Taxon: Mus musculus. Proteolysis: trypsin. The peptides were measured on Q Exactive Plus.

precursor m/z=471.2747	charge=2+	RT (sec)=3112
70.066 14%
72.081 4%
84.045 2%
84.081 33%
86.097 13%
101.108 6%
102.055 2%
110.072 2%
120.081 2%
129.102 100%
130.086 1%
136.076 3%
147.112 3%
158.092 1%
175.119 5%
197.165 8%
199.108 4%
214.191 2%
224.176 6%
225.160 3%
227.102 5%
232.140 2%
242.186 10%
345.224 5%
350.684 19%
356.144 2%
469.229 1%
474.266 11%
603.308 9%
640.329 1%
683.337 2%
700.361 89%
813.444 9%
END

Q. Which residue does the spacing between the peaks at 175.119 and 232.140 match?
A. The two peaks differ by 57.021; this matches glycine (G), residue mass 57.021.

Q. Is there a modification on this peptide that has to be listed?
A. No modifications to list.

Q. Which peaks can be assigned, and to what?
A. {"P immonium": 70.07, "E-H2O immonium": 84.05, "K-NH3 immonium": 84.08, "L/I immonium": 86.10, "a1": 101.11, "E immonium": 102.06, "y1-NH3": 158.09, "y1": 175.12, "internal-PE-CO": 199.11, "a2": 214.19, "b2-H2O": 224.18, "b2-NH3": 225.16, "internal-PE": 227.10, "y2": 232.14, "b2": 242.19, "y3": 345.22, "y6^2": 350.68, "internal-PEE": 356.14, "internal-LPEE": 469.23, "y4": 474.27, "y5": 603.31, "y6-NH3": 683.34, "y6": 700.36, "y7": 813.44}

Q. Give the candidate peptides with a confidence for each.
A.
* KLPEELGR - 0.99

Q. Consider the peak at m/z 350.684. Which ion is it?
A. m/z 350.684: y6^2, the last 6 residues (PEELGR), charge 2+.

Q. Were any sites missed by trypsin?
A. No cut occurred after K1, so the count is 1.